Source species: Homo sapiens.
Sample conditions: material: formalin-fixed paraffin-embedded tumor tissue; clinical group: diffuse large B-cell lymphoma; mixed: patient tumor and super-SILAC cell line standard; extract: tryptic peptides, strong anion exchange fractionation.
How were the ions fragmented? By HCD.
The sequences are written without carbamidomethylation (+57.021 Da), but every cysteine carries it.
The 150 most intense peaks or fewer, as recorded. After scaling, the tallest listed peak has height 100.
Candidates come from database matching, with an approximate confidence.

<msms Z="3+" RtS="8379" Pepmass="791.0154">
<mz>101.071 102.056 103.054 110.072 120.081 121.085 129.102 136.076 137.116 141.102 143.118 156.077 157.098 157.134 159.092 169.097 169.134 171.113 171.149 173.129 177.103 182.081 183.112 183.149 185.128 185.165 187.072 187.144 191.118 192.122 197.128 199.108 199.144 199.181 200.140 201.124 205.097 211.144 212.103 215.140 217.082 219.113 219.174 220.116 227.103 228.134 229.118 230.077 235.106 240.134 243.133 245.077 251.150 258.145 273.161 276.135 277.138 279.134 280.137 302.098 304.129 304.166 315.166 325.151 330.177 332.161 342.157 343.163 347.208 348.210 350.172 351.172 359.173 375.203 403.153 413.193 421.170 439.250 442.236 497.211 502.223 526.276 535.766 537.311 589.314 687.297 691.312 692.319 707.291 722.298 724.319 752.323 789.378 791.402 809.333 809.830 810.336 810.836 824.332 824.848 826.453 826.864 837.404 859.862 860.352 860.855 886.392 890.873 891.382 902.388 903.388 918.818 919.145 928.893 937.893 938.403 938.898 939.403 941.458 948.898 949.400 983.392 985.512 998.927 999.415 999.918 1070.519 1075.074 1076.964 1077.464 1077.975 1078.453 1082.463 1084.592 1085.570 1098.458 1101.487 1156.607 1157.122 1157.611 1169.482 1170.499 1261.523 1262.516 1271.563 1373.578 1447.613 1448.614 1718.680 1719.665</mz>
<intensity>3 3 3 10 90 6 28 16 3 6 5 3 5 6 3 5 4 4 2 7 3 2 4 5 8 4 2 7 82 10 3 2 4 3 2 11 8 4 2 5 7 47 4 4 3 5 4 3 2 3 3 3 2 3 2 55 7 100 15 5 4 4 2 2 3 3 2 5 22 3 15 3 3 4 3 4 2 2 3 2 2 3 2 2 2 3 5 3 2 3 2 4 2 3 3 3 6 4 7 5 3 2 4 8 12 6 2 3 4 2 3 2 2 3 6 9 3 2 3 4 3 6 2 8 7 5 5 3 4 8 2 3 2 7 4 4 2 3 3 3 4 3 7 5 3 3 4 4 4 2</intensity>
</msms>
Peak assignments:
mz,ion
182.081,y1 +Y
279.134,y2 +P
350.172,y3 +A
691.312,y6 +HGF
941.458,y8 +HI
1101.487,y9 +C
1261.523,y10 +C
1447.613,y12 +SV
724.319,y12++
890.873,y15++ +EGF
998.927,y17++ +TD
1076.964,y19++ +GV
219.113,b2 +AF
276.135,b3 +G
375.203,b4 +V
937.893,b17++
332.161,y3-H2O
928.893,b17-H2O++
191.118,a2
347.208,a4
129.102,int. GV-CO
141.102,int. AP-CO
157.098,int. GV
169.097,int. AP
173.129,int. VT-CO
177.103,int. FG-CO
183.112,int. VT-H2O
187.072,int. EG
201.124,int. VT
205.097,int. FG
217.082,int. TD
235.106,int. FS
240.134,int. GVT-H2O
245.077,int. DE
251.150,int. HI
258.145,int. GVT
302.098,int. DEG
304.166,int. FGV
342.157,int. HGF
413.193,int. HGFA
421.170,int. EGFS
102.056,imm E
110.072,imm H
120.081,imm F
136.076,imm Y
121.085,imm F 13C
192.122,a2 13C
220.116,b2 13C
277.138,b3 13C
280.137,y2 13C
348.210,a4 13C
351.172,y3 13C
692.319,y6 13C
891.382,y15++ 13C
938.403,b17++ 13C
938.898,b17++ 13C2
939.403,b17++ 13C3
1077.464,y19++ 13C
1077.975,y19++ 13C2
1262.516,y10 13C
1448.614,y12 13C
Rank 1: AFGVTDEGFSVCCHIHGFAPY (0.99)
Formula: C107H147N27O31S2 | Error: +1.9 ppm | Bonds covered: 13 of 20 | Stretches of unproven order: A1-F2, T5-D6, E7-F9, S10-V11, H14-I15, H16-G17